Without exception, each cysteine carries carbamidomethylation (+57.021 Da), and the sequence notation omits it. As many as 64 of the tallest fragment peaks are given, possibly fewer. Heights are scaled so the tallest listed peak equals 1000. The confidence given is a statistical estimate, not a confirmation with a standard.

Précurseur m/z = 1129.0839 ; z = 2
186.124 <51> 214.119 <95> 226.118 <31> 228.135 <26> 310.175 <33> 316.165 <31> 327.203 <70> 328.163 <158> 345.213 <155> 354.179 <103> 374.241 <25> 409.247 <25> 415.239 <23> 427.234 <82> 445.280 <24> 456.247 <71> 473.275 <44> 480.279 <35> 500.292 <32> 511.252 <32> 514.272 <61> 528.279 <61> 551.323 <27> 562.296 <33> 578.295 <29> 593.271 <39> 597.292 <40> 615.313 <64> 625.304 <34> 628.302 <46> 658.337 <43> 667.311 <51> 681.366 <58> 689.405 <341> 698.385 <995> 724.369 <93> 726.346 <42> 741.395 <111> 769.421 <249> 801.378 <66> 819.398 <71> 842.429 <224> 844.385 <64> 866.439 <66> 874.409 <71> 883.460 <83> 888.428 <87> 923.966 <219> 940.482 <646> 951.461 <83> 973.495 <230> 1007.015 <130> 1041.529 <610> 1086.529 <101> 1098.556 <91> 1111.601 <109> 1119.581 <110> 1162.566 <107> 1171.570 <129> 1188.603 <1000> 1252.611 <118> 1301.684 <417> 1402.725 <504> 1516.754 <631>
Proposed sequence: NVNVSNLNTLFTGNAPQQPTK
Confidence: 99%
Not ruled out: -
Modified residues: none; Molecular formula: C97H157N29O33; Precursor error: +1.5 ppm; Intensity explained: 69%; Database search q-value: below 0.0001; Protein's organism: Toxoplasma gondii
Interpreted peaks: 345.213 = y3, 473.275 = y4, 698.385 = y6, 769.421 = y7, 883.460 = y8, 940.482 = y9, 1041.529 = y10, 1188.603 = y11, 1301.684 = y12, 1402.725 = y13, 1516.754 = y14, 214.119 = b2, 328.163 = b3, 427.234 = b4, 514.272 = b5, 628.302 = b6, 741.395 = b7, 327.203 = y3-H2O, 456.247 = y4-NH3, 681.366 = y6-NH3, 866.439 = y8-NH3, 1171.570 = y11-NH3, 724.369 = b7-NH3, 186.124 = a2, 226.118 = int(PQ), 228.135 = int(NL), 354.179 = int(PQQ)

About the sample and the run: Species listed for the study: Homo sapiens and Toxoplasma gondii RH. Sample conditions: strain: RH AP2XII-1 mAID / AP2XI-2 mAID; material: infected human foreskin fibroblast cells; genotype: AP2XII-1 and AP2XI-2 conditional double knockdown (auxin-inducible degron); treatment: indole-3-acetic acid (AP2 depletion); time: 48 h; medium: DMEM with 10% fetal bovine serum. Proteolytic enzyme: trypsin. What were the spectra measured on? Q Exactive HF.